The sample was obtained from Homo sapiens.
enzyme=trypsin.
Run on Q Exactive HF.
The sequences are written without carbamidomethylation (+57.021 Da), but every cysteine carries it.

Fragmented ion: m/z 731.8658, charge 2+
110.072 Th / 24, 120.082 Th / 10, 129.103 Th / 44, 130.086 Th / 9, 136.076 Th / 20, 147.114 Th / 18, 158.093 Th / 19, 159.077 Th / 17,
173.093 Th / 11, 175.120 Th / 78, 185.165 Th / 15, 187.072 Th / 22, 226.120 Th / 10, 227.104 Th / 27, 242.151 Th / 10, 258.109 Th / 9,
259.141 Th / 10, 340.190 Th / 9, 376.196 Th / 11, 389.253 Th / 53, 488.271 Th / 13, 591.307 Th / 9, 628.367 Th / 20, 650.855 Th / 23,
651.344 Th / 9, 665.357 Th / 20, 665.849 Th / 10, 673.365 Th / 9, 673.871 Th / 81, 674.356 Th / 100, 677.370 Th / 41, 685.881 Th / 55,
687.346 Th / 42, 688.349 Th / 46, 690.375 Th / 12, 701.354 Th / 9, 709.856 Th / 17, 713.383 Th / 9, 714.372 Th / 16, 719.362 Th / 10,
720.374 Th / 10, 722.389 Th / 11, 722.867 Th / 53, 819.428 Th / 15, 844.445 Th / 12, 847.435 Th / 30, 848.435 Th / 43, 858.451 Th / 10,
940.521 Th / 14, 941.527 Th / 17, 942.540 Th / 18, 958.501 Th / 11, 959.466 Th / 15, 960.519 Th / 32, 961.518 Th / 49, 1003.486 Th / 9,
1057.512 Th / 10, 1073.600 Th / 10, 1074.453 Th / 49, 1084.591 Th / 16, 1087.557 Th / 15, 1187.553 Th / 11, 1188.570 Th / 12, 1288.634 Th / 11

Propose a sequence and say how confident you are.
DAATEREVSDLTR
Assignment confidence: 0.99
Other possibilities: none found

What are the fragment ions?
158.093  y1-NH3
159.077  a2
175.120  y1
187.072  b2
258.109  b3
259.141  y2-NH3
389.253  y3
488.271  y8^2+
591.307  y5
674.356  y12^2+
690.375  y6
722.867  prec-H2O^2+
819.428  y7
958.501  y8-NH3
1074.453  b10
1087.557  y9-NH3
1187.553  b11
1188.570  y10-NH3

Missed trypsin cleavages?
1: after R6.

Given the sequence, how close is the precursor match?
The calculated m/z equals 731.8603; accordingly, the error equals +7.6 ppm.

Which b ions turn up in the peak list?
b2, b3, b10 and b11.

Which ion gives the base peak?
The identity of the m/z 674.356 peak is y12^2+: the last 12 residues (AATEREVSDLTR), charge 2+.